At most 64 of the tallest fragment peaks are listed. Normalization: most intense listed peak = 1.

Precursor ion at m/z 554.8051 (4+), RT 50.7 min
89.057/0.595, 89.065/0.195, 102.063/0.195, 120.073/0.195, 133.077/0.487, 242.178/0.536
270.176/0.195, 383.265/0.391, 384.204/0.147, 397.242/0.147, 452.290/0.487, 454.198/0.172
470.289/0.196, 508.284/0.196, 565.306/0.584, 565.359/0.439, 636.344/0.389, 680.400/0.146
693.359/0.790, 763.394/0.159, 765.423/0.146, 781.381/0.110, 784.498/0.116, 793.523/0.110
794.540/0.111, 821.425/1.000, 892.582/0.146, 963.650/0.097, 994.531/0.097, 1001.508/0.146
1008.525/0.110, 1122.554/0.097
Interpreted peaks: y9 = 821.425; y7 = 693.359; y5 = 565.306; b4-H2O = 452.290; b3 = 383.265; y6 = 636.344; b4 = 470.289; y4 = 508.284; b2 = 270.176; b8 = 892.582; b7 = 793.523; y12 = 1122.554
Potential peptides:
* [Carbamidomethyl]-LVLSLPLVAMDSVGAGAGSFVR	0.75
Precursor neutral mass: 2215.191 Da

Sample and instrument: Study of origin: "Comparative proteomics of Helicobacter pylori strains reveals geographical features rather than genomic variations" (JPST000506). Experimental condition: organism: Helicobacter pylori. The peptides come from proteins digested with trypsin.